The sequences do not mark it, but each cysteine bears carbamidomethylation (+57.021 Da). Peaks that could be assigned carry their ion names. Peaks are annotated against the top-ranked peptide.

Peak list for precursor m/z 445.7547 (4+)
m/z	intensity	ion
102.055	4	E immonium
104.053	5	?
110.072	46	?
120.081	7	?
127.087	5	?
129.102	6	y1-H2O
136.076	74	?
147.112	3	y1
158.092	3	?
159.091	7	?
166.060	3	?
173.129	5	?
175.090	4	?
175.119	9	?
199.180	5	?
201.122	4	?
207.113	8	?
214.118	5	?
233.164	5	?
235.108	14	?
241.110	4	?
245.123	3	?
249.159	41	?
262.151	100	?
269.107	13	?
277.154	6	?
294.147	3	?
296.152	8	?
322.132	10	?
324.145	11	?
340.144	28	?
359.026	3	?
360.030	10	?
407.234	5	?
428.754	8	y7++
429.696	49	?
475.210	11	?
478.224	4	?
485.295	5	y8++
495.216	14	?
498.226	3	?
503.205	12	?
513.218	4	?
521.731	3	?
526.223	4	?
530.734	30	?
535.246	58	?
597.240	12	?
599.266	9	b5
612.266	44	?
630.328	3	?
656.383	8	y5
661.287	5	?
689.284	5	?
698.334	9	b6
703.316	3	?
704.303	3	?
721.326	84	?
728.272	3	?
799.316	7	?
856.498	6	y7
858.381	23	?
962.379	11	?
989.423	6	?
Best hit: KPEDEVLISIQQRPK
Conf.: 0.90
PTMs: none | Elemental formula: C78H134N22O25 | Calculated monoisotopic mass: 1778.9890 Da | Precursor mass error: +0.4 ppm | Explained intensity: 6% | Backbone bonds with an ion: 6 of 14 | From protein: Calpain-5 (Capn5, O08688) | Position in protein: 396-410 | Residues the ladder does not order: K1-E5, S9-I10, Q11-P14

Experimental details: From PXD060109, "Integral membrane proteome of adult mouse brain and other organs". Organism(s): Mus musculus. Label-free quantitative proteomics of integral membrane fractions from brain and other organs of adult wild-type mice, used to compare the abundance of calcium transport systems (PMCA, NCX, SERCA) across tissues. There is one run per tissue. Conditions of this sample: genotype: wild type; material: forebrain; extract: integral membrane fraction (carbonate-extracted); time: adult. enzyme=trypsin.